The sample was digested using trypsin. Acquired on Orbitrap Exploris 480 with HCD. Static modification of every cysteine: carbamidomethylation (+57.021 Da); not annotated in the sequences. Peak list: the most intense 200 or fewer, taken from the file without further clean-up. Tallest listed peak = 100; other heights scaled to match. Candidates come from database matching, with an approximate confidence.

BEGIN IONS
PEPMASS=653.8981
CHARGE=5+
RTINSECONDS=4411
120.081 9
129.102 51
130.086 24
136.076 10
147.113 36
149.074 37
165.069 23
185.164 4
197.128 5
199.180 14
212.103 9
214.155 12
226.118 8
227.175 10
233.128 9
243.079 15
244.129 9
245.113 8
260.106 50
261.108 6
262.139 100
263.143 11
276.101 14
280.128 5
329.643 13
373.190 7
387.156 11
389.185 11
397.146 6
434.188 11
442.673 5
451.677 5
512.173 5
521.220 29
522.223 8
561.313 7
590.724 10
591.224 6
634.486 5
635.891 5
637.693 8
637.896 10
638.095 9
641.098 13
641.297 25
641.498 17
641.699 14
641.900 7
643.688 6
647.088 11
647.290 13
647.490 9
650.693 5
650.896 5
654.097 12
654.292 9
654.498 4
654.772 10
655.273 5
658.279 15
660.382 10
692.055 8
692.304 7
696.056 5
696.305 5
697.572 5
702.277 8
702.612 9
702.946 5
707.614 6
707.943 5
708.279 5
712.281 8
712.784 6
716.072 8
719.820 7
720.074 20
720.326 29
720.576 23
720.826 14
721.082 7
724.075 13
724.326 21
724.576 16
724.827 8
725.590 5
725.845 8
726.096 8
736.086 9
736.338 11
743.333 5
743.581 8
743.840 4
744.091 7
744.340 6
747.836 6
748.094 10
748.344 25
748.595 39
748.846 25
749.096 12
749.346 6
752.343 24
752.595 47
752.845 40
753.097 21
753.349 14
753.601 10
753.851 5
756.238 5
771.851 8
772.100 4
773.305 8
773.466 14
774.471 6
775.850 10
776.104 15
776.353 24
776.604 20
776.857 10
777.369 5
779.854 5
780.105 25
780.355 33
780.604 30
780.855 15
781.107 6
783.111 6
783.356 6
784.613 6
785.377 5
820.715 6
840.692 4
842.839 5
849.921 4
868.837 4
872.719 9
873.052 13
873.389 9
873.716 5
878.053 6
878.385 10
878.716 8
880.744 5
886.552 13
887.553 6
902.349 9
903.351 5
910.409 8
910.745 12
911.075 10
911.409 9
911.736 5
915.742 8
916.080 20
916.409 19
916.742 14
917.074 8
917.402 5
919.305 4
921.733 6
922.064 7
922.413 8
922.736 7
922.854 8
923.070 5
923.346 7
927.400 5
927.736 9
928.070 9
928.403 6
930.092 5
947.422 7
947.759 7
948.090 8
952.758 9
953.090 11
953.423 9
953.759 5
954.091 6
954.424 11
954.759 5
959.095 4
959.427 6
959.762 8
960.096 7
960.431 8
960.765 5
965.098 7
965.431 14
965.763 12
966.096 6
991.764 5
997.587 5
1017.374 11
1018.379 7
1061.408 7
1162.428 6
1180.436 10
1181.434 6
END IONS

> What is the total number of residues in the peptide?
Peptide length = 26 residues.

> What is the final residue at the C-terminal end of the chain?
The residue is lysine (K).

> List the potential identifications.
M(+15.99)QILVERFKPYCNFDKYDEDHSGDDK
Est. probability: 95%

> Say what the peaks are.
| m/z | ion |
|---|---|
| 147.11 | y1 |
| 262.14 | y2 |
| 434.19 | y4 |
| 521.22 | y5 |
| 658.28 | y6 |
| 329.64 | y6++ |
| 773.31 | y7 |
| 387.16 | y7++ |
| 902.35 | y8 |
| 451.68 | y8++ |
| 1017.37 | y9 |
| 1180.44 | y10 |
| 590.72 | y10++ |
| 712.28 | y12++ |
| 842.84 | y14++ |
| 922.85 | y15++ |
| 702.28 | y17+++ |
| 276.10 | b2 |
| 389.19 | b3 |
| 129.10 | y1-H2O |
| 130.09 | y1-NH3 |
| 244.13 | y2-H2O |
| 245.11 | y2-NH3 |
| 442.67 | y8-H2O++ |
| 1162.43 | y10-H2O |
| 212.10 | b2-CH4SO |
| 641.10 | precursor-CH4SO^5 |
| 397.15 | internal DHSG |
| 522.22 | internal DKYD |
| 561.31 | internal ERFK |
| 120.08 | Imm-F |
| 136.08 | Imm-Y |
| 263.14 | y2 13C |
| 591.22 | y10++ 13C |
| 641.30 | precursor-CH4SO^5 13C |
| 641.50 | precursor-CH4SO^5 13C2 |
| 641.70 | precursor-CH4SO^5 13C3 |
| 702.61 | y17+++ 13C |
| 702.95 | y17+++ 13C2 |
| 712.78 | y12++ 13C |
| 903.35 | y8 13C |
| 1018.38 | y9 13C |
| 1181.43 | y10 13C |

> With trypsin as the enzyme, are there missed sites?
Yes; the enzyme missed 2, after R7 and K16.

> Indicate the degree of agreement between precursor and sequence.
The expected m/z is 653.8971, making the error +1.5 ppm.

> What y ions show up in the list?
y1, y2, y4, y5, y6, y7, y8, y9, y10, y12, y14, y15 and y17.